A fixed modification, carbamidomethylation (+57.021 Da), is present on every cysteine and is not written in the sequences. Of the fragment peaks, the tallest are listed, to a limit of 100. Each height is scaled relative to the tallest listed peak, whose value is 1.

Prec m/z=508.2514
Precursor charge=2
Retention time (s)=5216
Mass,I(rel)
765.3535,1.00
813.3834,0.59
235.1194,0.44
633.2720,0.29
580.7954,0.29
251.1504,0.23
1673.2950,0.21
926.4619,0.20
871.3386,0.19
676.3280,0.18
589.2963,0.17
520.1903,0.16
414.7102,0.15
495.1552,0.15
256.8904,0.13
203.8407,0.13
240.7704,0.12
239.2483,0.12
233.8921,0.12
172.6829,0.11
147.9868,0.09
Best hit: IHPNDTYR (tentative)
Neutral mass: 1014.488 Da
Peak annotations:
251.1504: b2
765.3535: y6

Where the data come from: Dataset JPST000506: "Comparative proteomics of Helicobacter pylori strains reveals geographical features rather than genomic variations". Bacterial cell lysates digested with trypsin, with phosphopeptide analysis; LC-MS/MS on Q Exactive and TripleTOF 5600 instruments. Conditions of this sample: organism: Helicobacter pylori. Protease for the digest: trypsin.